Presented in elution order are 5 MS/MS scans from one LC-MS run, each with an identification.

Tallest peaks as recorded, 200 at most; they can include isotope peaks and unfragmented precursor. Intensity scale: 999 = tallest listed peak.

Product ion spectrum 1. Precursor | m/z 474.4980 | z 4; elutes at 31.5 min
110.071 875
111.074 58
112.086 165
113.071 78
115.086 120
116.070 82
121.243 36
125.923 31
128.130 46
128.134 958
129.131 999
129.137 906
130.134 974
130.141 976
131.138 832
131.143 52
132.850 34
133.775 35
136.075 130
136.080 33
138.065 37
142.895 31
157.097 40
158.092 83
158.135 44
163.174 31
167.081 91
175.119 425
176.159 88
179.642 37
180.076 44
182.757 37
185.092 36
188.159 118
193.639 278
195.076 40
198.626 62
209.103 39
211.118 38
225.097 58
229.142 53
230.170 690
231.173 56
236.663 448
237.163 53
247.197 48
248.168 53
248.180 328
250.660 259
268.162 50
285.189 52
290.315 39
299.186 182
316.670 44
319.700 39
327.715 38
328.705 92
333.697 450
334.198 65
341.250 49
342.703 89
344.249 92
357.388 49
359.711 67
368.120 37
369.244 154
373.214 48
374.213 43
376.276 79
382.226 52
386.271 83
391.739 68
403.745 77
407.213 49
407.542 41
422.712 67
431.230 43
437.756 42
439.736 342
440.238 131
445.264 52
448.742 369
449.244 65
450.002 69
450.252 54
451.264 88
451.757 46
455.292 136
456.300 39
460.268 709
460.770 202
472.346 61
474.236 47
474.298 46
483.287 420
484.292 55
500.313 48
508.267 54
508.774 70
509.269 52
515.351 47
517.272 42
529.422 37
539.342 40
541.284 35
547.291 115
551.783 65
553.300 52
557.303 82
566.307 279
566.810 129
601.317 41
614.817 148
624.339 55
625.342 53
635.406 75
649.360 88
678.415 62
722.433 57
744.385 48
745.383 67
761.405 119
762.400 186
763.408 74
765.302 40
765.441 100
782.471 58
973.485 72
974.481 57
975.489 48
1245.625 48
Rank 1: [TMT6plex]-RNPS[Phospho]PDHSYK[TMT6plex]R - 0.99
Theoretical neutral mass: 1893.9616 Da
Species: Homo sapiens
Labelled peaks: 110.071 = imm(H), 111.074 = imm(H) 13C, 112.086 = imm(R-NH3), 128.130 = reporter ion, 128.134 = reporter ion, 129.131 = reporter ion, 129.137 = reporter ion, 130.134 = reporter ion, 130.141 = reporter ion, 131.138 = reporter ion, 131.143 = reporter ion, 136.075 = imm(Y), 158.092 = y1-NH3, 175.119 = y1, 193.639 = b1(2+), 225.097 = internal HS, 230.170 = cleaved tag, 231.173 = cleaved tag 13C, 250.660 = b2(2+), 299.186 = b3(2+), 333.697 = b4-H3PO4(2+), 334.198 = b4-H3PO4(2+) 13C, 382.226 = b5-H3PO4(2+), 386.271 = b1, 391.739 = y4(2+), 439.736 = b6-H3PO4(2+), 440.238 = b6-H3PO4(2+) 13C, 450.002 = prec-H3PO4(4+), 450.252 = prec-H3PO4(4+) 13C, 451.264 = y5-H2O(2+), 451.757 = y5-NH3(2+), 460.268 = y5(2+), 460.770 = y5(2+) 13C, 483.287 = b2-NH3, 484.292 = b2-NH3 13C, 500.313 = b2, 508.267 = b7-H3PO4(2+), 508.774 = y6-H2O(2+), 515.351 = y2-NH3, 551.783 = b8-H3PO4(2+), 557.303 = y7-H2O(2+), 566.307 = y7(2+), 566.810 = y7(2+) 13C, 678.415 = y3-NH3, 765.441 = y4-NH3, 782.471 = y4

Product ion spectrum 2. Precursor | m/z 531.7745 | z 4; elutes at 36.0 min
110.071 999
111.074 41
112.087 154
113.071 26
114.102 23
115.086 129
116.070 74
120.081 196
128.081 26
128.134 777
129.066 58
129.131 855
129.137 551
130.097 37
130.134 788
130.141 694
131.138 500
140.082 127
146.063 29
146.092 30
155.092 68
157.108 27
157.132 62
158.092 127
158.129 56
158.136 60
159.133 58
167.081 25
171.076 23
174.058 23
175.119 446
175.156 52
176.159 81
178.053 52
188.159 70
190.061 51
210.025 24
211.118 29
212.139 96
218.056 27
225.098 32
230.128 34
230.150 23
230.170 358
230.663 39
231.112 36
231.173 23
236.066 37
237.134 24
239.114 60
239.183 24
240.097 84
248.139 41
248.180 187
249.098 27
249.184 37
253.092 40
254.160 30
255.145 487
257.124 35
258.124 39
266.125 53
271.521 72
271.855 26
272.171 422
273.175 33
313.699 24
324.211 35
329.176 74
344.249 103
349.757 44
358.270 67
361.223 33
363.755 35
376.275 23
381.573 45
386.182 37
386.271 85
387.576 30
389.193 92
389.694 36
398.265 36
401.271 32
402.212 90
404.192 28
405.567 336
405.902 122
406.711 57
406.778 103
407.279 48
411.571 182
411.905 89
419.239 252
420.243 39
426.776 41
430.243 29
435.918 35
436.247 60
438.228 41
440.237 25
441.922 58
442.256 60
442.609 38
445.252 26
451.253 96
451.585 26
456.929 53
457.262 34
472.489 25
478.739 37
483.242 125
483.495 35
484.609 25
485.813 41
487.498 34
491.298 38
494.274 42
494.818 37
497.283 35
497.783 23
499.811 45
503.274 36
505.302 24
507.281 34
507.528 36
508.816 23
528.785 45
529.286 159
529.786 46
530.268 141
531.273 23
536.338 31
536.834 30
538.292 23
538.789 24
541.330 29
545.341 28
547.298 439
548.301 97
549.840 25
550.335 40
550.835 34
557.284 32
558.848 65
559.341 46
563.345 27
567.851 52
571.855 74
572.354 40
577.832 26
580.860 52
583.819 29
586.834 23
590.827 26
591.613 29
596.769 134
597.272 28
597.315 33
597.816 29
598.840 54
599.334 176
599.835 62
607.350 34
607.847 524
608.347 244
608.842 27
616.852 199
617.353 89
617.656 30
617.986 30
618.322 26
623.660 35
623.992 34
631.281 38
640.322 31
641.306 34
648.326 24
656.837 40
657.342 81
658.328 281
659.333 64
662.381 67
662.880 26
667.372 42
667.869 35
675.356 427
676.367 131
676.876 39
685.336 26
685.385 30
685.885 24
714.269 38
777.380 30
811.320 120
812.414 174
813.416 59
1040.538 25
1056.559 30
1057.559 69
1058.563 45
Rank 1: [TMT6plex]-RK[TMT6plex]S[Phospho]GETDHQQFPR - 0.98
Theoretical neutral mass: 2123.0679 Da
Species: Homo sapiens
Labelled peaks: 110.071 = imm(H), 111.074 = imm(H) 13C, 112.087 = imm(R-NH3), 120.081 = imm(F), 128.134 = reporter ion, 129.131 = reporter ion, 129.137 = reporter ion, 130.134 = reporter ion, 130.141 = reporter ion, 131.138 = reporter ion, 157.108 = y1-H2O, 158.092 = y1-NH3, 175.119 = y1, 225.098 = internal DH-CO, 230.170 = cleaved tag, 231.173 = cleaved tag 13C, 253.092 = internal DH, 254.160 = y2-H2O, 255.145 = y2-NH3, 257.124 = internal QQ, 266.125 = internal HQ, 272.171 = y2, 273.175 = y2 13C, 363.755 = b2-NH3(2+), 386.271 = b1, 402.212 = y3-NH3, 404.192 = internal QQF, 406.711 = y6(2+), 406.778 = b3-H3PO4(2+), 407.279 = b3-H3PO4(2+) 13C, 419.239 = y3, 420.243 = y3 13C, 438.228 = b7(3+), 499.811 = b5-H3PO4(2+), 507.281 = prec-H3PO4(4+), 507.528 = prec-H3PO4(4+) 13C, 529.286 = y4-H2O, 547.298 = y4, 548.301 = y4 13C, 550.335 = b6-H3PO4(2+), 550.835 = b6-H3PO4(2+) 13C, 607.847 = b7-H3PO4(2+), 608.347 = b7-H3PO4(2+) 13C, 608.842 = b7-H3PO4(2+) 13C2, 648.326 = b7-NH3(2+), 656.837 = b7(2+), 658.328 = y5-NH3, 659.333 = y5-NH3 13C, 675.356 = y5, 812.414 = y6, 813.416 = y6 13C

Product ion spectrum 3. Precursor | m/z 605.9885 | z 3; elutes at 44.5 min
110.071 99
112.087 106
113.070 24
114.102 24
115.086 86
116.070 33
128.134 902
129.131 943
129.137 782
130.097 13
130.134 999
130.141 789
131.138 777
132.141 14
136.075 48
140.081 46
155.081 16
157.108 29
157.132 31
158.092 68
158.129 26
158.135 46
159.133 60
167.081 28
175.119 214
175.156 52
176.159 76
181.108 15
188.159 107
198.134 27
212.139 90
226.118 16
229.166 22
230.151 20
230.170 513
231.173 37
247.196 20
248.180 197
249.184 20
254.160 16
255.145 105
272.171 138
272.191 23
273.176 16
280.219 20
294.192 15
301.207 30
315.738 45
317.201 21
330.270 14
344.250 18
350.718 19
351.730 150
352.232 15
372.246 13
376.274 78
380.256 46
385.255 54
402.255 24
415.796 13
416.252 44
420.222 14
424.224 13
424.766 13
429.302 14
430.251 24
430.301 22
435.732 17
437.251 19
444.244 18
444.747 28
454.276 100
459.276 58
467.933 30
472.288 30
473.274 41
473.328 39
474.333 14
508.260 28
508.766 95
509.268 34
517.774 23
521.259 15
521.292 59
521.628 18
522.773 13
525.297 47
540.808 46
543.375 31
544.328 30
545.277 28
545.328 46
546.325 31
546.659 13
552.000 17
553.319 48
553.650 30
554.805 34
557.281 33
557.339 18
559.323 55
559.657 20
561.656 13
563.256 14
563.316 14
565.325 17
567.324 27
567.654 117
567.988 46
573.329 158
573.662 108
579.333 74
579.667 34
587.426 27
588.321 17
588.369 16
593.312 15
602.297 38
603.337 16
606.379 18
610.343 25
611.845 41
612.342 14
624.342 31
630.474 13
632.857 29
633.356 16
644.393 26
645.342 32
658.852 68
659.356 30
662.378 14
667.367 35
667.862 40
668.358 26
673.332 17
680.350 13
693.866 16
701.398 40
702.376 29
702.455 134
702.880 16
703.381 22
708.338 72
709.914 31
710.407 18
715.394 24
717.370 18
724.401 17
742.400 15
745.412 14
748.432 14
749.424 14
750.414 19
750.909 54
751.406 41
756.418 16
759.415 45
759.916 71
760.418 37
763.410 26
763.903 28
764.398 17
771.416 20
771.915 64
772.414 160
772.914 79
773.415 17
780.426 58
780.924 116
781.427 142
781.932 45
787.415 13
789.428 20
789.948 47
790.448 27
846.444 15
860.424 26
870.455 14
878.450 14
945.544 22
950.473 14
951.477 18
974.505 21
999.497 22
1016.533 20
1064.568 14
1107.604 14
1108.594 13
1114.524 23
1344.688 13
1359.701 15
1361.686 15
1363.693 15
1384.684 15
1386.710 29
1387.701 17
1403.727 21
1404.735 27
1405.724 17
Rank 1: [TMT6plex]-K[TMT6plex]DENYRS[Phospho]LPR - 0.99
Theoretical neutral mass: 1814.9446 Da
Species: Homo sapiens
Labelled peaks: 112.087 = imm(R-NH3), 128.134 = reporter ion, 129.131 = reporter ion, 129.137 = reporter ion, 130.134 = reporter ion, 130.141 = reporter ion, 131.138 = reporter ion, 132.141 = reporter ion 13C, 136.075 = imm(Y), 157.108 = y1-H2O, 158.092 = y1-NH3, 175.119 = y1, 230.170 = cleaved tag, 231.173 = cleaved tag 13C, 254.160 = y2-H2O, 255.145 = y2-NH3, 272.171 = y2, 273.176 = y2 13C, 351.730 = b2(2+), 352.232 = b2(2+) 13C, 385.255 = y3, 416.252 = b3(2+), 444.244 = y7-H3PO4(2+), 454.276 = y4-H3PO4, 473.274 = b4(2+), 508.766 = y8-H3PO4(2+), 509.268 = y8-H3PO4(2+) 13C, 554.805 = b5(2+), 563.256 = internal ENYR, 573.329 = prec-H3PO4(3+), 573.662 = prec-H3PO4(3+) 13C, 587.426 = b1, 624.342 = b6-NH3(2+), 632.857 = b6(2+), 633.356 = b6(2+) 13C, 667.367 = b7-H3PO4(2+), 702.455 = b2, 945.544 = b4, 1016.533 = y8-H3PO4, 1108.594 = b5

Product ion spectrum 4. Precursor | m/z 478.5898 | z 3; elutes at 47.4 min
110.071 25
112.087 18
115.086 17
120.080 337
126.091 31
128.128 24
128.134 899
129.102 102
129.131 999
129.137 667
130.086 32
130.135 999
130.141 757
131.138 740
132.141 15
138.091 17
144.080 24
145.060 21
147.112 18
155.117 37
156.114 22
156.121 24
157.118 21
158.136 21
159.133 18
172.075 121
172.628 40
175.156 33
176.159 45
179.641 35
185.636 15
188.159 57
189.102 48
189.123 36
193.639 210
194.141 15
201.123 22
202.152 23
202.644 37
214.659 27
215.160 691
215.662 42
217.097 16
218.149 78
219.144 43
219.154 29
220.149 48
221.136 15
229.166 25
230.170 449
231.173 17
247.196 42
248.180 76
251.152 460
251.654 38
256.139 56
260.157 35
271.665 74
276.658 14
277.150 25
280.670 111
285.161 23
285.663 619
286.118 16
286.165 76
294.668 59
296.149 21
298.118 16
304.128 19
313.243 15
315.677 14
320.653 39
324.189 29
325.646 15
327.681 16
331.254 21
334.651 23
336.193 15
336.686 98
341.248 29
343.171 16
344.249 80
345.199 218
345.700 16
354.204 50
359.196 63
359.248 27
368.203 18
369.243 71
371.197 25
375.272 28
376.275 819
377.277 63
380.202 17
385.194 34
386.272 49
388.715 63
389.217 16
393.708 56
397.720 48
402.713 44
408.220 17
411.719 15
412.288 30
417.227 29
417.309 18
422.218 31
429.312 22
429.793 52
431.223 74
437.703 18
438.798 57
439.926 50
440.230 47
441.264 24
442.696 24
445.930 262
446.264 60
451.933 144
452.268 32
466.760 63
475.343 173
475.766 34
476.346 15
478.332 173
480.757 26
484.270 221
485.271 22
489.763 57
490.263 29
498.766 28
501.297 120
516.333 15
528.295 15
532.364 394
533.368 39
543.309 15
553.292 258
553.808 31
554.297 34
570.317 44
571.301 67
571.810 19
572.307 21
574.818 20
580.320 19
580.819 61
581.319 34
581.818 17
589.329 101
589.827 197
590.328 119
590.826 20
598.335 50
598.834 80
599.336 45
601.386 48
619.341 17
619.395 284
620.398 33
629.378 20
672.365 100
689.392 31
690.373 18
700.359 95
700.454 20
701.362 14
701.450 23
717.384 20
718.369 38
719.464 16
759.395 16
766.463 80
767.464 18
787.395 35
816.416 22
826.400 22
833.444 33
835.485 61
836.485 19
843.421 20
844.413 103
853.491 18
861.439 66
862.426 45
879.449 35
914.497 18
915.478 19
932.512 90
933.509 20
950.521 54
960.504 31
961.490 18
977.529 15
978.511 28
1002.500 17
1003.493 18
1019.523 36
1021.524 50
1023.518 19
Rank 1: [TMT6plex]-RDS[Phospho]FSGVK[TMT6plex] - 0.99
Theoretical neutral mass: 1432.7481 Da
Species: Homo sapiens
Labelled peaks: 112.087 = imm(R-NH3), 120.080 = imm(F), 128.128 = reporter ion, 128.134 = reporter ion, 129.131 = reporter ion, 129.137 = reporter ion, 130.135 = reporter ion, 130.141 = reporter ion, 131.138 = reporter ion, 132.141 = reporter ion 13C, 145.060 = internal SG, 193.639 = b1(2+), 194.141 = b1(2+) 13C, 230.170 = cleaved tag, 231.173 = cleaved tag 13C, 251.152 = b2(2+), 251.654 = b2(2+) 13C, 285.663 = b3-H3PO4(2+), 286.165 = b3-H3PO4(2+) 13C, 325.646 = b3-H2O(2+), 334.651 = b3(2+), 359.196 = b4-H3PO4(2+), 359.248 = y1-NH3, 376.275 = y1, 377.277 = y1 13C, 386.272 = b1, 402.713 = b5-H3PO4(2+), 431.223 = b6-H3PO4(2+), 442.696 = b5-H2O(2+), 445.930 = prec-H3PO4(3+), 446.264 = prec-H3PO4(3+) 13C, 475.343 = y2, 476.346 = y2 13C, 480.757 = b7-H3PO4(2+), 484.270 = b2-NH3, 485.271 = b2-NH3 13C, 501.297 = b2, 532.364 = y3, 533.368 = y3 13C, 570.317 = b3-H3PO4, 601.386 = y4-H2O, 619.395 = y4, 620.398 = y4 13C, 717.384 = b4-H3PO4, 766.463 = y5, 767.464 = y5 13C, 835.485 = y6-H3PO4, 836.485 = y6-H3PO4 13C, 861.439 = b6-H3PO4, 960.504 = b7-H3PO4

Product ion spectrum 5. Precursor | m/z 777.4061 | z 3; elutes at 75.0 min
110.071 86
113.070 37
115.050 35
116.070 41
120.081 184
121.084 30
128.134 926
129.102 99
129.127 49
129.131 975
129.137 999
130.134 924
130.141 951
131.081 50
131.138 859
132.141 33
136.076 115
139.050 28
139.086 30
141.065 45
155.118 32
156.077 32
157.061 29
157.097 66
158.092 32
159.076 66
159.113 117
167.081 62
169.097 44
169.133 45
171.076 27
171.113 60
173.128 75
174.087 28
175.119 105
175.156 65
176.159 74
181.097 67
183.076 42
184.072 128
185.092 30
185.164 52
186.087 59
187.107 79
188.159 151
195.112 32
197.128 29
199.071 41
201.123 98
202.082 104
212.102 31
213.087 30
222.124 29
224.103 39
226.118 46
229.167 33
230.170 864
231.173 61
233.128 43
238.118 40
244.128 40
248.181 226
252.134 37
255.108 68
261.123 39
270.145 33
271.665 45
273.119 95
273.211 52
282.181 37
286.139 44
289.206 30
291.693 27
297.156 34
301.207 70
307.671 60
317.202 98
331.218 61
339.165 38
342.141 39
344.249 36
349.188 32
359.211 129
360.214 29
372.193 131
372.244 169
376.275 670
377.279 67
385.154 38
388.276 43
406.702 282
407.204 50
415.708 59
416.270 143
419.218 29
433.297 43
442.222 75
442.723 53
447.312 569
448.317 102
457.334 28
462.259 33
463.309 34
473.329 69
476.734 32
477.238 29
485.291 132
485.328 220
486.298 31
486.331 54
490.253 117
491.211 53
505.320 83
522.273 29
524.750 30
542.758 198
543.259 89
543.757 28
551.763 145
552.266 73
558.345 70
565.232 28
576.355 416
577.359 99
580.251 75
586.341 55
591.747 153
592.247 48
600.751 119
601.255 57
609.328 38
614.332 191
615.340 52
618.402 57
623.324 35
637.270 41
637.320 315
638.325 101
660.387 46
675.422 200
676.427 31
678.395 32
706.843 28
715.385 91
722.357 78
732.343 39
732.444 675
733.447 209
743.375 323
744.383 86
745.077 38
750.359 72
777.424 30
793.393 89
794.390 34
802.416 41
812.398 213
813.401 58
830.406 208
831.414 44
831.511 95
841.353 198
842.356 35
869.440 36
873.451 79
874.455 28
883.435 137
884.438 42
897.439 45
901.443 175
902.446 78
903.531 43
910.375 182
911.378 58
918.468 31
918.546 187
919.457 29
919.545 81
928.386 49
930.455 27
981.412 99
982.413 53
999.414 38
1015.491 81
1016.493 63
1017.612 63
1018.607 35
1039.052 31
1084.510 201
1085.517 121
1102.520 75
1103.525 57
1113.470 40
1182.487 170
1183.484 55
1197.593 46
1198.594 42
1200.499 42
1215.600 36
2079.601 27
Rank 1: [TMT6plex]-SVS[Phospho]EESANSLVSVGVEAK[TMT6plex] - 0.90
Theoretical neutral mass: 2329.1820 Da
Species: Homo sapiens
Labelled peaks: 128.134 = reporter ion, 129.102 = internal VG-CO, 129.127 = reporter ion, 129.131 = reporter ion, 129.137 = reporter ion, 130.134 = reporter ion, 130.141 = reporter ion, 131.081 = internal SA-CO, 131.138 = reporter ion, 132.141 = reporter ion 13C, 141.065 = internal SA-H2O, 157.097 = internal VG, 158.092 = internal AN-CO, 159.076 = internal SA, 159.113 = internal VS-CO, 169.097 = internal VS-H2O, 173.128 = internal SL-CO, 174.087 = internal NS-CO, 184.072 = internal NS-H2O, 186.087 = internal AN, 187.107 = internal VS, 201.123 = internal SL, 202.082 = internal NS, 226.118 = internal SVG-H2O, 230.170 = cleaved tag, 231.173 = cleaved tag 13C, 244.128 = internal SVG, 255.108 = internal SAN-H2O, 273.119 = internal SAN, 286.139 = internal GVE, 289.206 = a1, 317.202 = b1, 376.275 = y1, 377.279 = y1 13C, 388.276 = a2, 416.270 = b2, 447.312 = y2, 448.317 = y2 13C, 485.291 = b3-H3PO4, 486.298 = b3-H3PO4 13C, 558.345 = y3-H2O, 576.355 = y3, 577.359 = y3 13C, 614.332 = b4-H3PO4, 615.340 = b4-H3PO4 13C, 675.422 = y4, 676.427 = y4 13C, 732.444 = y5, 733.447 = y5 13C, 743.375 = b5-H3PO4, 744.383 = b5-H3PO4 13C, 830.406 = b6-H3PO4, 831.414 = b6-H3PO4 13C, 831.511 = y6, 841.353 = b5, 842.356 = b5 13C, 901.443 = b7-H3PO4, 902.446 = b7-H3PO4 13C, 910.375 = b6-H2O, 911.378 = b6-H2O 13C, 918.546 = y7, 919.545 = y7 13C, 928.386 = b6, 981.412 = b7-H2O, 982.413 = b7-H2O 13C, 999.414 = b7, 1015.491 = b8-H3PO4, 1016.493 = b8-H3PO4 13C, 1017.612 = y8, 1018.607 = y8 13C, 1102.520 = b9-H3PO4, 1103.525 = b9-H3PO4 13C, 1113.470 = b8, 1182.487 = b9-H2O, 1183.484 = b9-H2O 13C, 1200.499 = b9, 1215.600 = b10-H3PO4

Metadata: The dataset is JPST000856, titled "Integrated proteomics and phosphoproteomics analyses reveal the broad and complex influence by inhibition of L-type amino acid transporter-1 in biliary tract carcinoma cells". The sample derives from Homo sapiens. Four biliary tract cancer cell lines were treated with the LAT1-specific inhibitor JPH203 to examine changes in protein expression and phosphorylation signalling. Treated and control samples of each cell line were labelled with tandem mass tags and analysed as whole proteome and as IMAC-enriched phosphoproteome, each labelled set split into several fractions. Conditions of this sample: strain: KKU-213; material: biliary tract cancer cells; extract: IMAC phosphopeptide enrichment. The protease here was trypsin. Tandem mass spectra were obtained on Q Exactive.